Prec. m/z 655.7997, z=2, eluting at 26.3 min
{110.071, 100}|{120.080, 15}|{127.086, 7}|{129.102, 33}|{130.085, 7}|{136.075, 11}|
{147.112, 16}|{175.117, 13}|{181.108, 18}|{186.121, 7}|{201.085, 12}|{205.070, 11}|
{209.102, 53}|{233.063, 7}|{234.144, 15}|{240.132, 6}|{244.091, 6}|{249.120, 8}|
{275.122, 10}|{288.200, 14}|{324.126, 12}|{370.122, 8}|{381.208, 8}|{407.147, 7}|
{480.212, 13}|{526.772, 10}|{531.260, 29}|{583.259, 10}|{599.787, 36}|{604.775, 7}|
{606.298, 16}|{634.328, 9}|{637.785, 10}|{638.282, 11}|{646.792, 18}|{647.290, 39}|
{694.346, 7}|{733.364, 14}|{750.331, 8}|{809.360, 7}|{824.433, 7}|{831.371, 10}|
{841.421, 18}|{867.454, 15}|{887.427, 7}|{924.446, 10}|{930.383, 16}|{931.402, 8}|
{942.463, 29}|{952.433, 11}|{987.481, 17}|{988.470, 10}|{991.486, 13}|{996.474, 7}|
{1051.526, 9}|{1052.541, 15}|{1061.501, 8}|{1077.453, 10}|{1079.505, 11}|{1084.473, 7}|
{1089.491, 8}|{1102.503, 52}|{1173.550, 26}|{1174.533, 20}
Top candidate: HADGVFTSDFSK
Probability correct: 0.99
Alternative assignments: nothing close
Modifications: none
Formula: C58H83N15O20
Calculated mass: 1309.5939 Da
Precursor error: -6.9 ppm
Bonds covered: 8 of 11
Annotation:
H immonium: 110.071
F immonium: 120.080
y1-H2O: 129.102
y1-NH3: 130.085
y1: 147.112
a2: 181.108
b2: 209.102
y2: 234.144
int(ADG): 244.091
int(FT): 249.120
b3: 324.126
y3: 381.208
b5: 480.212
y5: 583.259
parent-H2O^2+: 646.792
parent-NH3^2+: 647.290
y7: 831.371
b9: 930.383
y9: 987.481
b10: 1077.453
y10-H2O: 1084.473
y10: 1102.503
y11: 1173.550

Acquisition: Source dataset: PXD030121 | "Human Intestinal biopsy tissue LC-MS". Organism(s): Homo sapiens. The proteins had been digested by trypsin. The mass spectrometer used was Orbitrap Exploris 480, with HCD as the fragmentation method.